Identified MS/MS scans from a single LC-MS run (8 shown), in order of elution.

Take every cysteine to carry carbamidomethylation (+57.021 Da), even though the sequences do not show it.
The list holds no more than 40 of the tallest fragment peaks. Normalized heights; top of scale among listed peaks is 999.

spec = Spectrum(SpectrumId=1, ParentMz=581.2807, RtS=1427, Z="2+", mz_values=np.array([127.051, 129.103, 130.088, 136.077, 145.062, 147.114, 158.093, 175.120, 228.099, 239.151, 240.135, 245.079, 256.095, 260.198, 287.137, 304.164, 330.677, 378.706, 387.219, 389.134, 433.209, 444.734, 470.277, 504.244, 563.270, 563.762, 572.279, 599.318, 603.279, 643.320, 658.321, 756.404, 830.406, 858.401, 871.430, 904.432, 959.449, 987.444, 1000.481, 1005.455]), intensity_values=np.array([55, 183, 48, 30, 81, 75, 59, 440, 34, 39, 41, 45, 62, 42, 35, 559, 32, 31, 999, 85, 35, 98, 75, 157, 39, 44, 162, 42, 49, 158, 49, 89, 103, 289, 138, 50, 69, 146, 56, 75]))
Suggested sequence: GSEDIRAEER
Conf.: 99%
Fragment annotation: b2-H2O 127.051, b2 145.062, y1-NH3 158.093, y1 175.120, int ED 245.079, b3-H2O 256.095, y2-NH3 287.137, y2 304.164, y5 2+ 330.677, y6-NH3 2+ 378.706, y6 2+ 387.219, b4 389.134, y3 433.209, y7 2+ 444.734, int IRAE 470.277, y4 504.244, precursor-H2O 2+ 572.279, y5-NH3 643.320, b6 658.321, y6-NH3 756.404, a8 830.406, b8 858.401, y7-NH3 871.430, a9 959.449, b9 987.444, y8-NH3 1000.481

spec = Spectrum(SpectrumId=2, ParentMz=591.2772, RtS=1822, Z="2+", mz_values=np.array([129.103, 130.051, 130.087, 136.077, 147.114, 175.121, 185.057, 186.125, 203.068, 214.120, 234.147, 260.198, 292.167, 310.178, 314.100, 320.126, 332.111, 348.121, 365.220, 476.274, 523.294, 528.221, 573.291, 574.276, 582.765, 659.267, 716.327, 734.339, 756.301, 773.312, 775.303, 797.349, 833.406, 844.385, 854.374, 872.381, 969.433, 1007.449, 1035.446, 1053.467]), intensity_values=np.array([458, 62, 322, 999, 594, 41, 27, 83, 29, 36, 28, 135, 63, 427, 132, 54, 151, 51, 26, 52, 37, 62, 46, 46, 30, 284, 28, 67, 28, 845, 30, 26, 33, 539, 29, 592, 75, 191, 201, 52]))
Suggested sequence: [Acetyl]-SEREDNVYK
Conf.: 99%
Fragment annotation: y1-H2O 129.103, b1 130.051, y1-NH3 130.087, immonium Y 136.077, y1 147.114, int NV-CO 186.125, int NV 214.120, y2-H2O 292.167, y2 310.178, y4 523.294, precursor-NH3 2+ 582.765, b5 659.267, b6 773.312, a7 844.385, b7-H2O 854.374, b7 872.381, a8 1007.449, b8 1035.446

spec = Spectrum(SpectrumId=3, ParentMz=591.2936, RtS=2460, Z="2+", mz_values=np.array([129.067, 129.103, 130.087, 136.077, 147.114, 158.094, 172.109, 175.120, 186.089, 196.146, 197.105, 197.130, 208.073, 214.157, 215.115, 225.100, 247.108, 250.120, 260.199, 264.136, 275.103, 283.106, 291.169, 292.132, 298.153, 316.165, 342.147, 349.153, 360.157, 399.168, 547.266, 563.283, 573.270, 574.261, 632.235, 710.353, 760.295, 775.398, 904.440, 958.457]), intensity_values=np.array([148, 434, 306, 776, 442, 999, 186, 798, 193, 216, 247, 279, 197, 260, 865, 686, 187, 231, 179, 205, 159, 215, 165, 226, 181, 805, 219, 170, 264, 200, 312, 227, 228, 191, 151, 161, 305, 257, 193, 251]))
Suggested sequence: QIETFGSQSGK
Conf.: 90%
Fragment annotation: y1-H2O 129.103, y1-NH3 130.087, y1 147.114, a2 214.157, y3 291.169, y6 563.283, y7 710.353

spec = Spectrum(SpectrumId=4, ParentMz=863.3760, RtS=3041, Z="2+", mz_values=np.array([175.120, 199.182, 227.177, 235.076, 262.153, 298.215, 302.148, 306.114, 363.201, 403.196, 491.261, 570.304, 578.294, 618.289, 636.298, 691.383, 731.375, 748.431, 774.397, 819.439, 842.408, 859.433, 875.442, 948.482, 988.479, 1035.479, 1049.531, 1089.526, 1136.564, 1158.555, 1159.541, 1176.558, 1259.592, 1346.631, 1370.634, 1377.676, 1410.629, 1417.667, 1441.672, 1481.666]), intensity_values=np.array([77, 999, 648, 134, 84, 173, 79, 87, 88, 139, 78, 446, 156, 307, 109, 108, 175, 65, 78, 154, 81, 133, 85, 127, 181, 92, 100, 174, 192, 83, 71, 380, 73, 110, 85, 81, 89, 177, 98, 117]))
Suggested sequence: VDSNM[Oxidation]QCTGFPGPGSR
Conf.: 90%
Fragment annotation: y1 175.120, y2 262.153, y3-NH3 302.148, y6 570.304, y8 774.397, y9 875.442, y10 1035.479

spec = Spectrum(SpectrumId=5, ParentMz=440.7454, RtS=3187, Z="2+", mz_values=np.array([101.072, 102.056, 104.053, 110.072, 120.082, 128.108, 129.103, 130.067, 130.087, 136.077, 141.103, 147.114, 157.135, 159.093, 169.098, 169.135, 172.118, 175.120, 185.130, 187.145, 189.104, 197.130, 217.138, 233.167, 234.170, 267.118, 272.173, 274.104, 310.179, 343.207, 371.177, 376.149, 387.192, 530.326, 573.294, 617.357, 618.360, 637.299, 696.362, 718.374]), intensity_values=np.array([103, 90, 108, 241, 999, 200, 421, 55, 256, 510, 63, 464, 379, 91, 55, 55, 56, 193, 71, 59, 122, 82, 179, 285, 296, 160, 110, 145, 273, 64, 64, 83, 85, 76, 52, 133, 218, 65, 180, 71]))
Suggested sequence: ALSDAIYK
Conf.: 98%
Fragment annotation: y1-H2O 129.103, y1-NH3 130.087, immonium Y 136.077, y1 147.114, a2 157.135, b2 185.130, int SDA 274.104, y2 310.179, b4 387.192, y6 696.362

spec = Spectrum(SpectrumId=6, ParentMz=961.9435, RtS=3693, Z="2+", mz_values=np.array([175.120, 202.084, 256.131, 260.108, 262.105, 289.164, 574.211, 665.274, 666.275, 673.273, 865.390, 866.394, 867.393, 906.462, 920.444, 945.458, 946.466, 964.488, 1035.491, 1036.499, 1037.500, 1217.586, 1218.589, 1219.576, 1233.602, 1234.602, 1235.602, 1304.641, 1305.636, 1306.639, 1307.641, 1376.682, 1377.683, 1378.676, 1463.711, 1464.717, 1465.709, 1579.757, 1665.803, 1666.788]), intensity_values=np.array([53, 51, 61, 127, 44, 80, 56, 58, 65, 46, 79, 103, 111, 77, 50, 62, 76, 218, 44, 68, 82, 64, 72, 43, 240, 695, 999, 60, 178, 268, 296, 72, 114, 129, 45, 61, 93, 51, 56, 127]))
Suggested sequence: VCSNSAAPTGLSICSENR
Conf.: 90%
Fragment annotation: y1 175.120, b2 260.108, y2 289.164, y5 665.274, b7-NH3 673.273, y7 865.390, y9 1035.491, y11 1233.602, y12 1304.641

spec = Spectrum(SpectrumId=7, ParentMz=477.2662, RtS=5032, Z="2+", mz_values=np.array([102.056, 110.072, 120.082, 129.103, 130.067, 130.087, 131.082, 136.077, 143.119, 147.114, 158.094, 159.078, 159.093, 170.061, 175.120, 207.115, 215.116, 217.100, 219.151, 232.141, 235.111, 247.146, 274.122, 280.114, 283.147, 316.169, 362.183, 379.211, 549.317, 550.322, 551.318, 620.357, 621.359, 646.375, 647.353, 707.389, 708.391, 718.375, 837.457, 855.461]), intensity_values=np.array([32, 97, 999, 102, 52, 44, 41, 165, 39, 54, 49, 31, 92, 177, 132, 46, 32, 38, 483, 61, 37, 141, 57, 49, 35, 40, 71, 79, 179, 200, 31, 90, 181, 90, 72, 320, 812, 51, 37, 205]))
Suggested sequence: VFSAGIFGR
Conf.: 99%
Fragment annotation: immonium F 120.082, int SA-CO 131.082, y1-NH3 158.094, int SA 159.078, y1 175.120, int FS-CO 207.115, y2-NH3 215.116, int FS-H2O 217.100, a2 219.151, y2 232.141, int FS 235.111, b2 247.146, b3-H2O 316.169, y3-NH3 362.183, y3 379.211, y5 549.317, y6 620.357, y7 707.389

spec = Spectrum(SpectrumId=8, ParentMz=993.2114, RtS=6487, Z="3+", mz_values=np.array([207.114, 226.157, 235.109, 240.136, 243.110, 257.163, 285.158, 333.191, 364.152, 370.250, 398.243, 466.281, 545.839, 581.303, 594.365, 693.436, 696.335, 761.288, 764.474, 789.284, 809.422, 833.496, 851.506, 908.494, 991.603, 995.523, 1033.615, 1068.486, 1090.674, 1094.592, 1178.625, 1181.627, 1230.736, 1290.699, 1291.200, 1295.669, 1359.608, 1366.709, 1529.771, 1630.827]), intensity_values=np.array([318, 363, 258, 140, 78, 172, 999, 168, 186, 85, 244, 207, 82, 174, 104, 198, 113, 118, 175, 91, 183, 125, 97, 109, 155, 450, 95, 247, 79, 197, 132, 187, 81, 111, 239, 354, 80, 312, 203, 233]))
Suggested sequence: GNLIPKPASLVASVTYANSVSVLDDKYR
Conf.: 99%
Fragment annotation: int YA-CO 207.114, int PK 226.157, int YA 235.109, a3 257.163, b3 285.158, a4 370.250, b4 398.243, y3 466.281, b11 2+ 545.839, y4 581.303, int PKPASL 594.365, y5 696.335, y6 809.422, y7 908.494, b10 991.603, y8 995.523, b11 1090.674, y9 1094.592, y10 1181.627, b13-H2O 1230.736, y24 2+ 1290.699, y24 2+ isotope 1291.200, y11 1295.669, y12 1366.709, y13 1529.771, y14 1630.827

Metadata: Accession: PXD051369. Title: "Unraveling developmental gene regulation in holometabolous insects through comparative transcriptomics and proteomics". Taxon: Bombyx mori. Sample details: material: whole animal; time: egg, freshly laid (white); stage: egg. Digestion protease: trypsin. MS instrument: Orbitrap Exploris 480 | fragmentation: HCD.